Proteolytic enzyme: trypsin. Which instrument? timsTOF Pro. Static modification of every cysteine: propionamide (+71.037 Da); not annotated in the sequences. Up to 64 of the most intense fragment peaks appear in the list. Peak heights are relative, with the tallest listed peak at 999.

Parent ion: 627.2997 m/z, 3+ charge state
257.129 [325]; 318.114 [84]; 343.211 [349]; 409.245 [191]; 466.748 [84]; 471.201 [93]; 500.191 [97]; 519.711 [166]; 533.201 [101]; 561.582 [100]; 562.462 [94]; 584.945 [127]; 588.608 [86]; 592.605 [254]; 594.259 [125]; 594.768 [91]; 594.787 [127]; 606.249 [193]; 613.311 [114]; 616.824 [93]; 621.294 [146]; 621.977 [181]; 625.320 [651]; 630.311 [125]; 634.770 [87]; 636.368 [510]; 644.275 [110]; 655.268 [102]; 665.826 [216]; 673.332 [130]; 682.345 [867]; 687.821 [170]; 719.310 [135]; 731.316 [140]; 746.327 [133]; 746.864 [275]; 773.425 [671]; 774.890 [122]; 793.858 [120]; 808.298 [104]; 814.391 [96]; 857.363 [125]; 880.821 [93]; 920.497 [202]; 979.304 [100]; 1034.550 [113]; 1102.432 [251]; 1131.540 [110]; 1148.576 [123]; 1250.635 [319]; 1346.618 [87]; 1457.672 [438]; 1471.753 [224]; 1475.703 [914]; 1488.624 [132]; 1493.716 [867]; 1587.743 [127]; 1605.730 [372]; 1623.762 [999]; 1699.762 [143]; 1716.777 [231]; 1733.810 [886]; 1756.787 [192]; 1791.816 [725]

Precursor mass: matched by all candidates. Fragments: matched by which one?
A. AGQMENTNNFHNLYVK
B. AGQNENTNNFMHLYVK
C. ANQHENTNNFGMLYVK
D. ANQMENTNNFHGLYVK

Choice A (AGQMENTNNFHNLYVK). How many b and y ions does each candidate match? 11 for A, 3 for B, 1 for C and 1 for D.

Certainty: 0.99
Fragment ions: y13+ (1623.762), y12-NH3+ (1475.703), y14-H2O+ (1733.810), y11++ (682.345), y15-NH3+ (1791.816), y6+ (773.425), y10++ (625.320), y5+ (636.368), y13-H2O+ (1605.730), b3+ (257.129), y12++ (746.864), b15-NH3+ (1716.777), y7+ (920.497), y3+ (409.245), parent-H2O+++ (621.294), y11-H2O++ (673.332), y9+ (1148.576), y8+ (1034.550), y9-NH3+ (1131.540)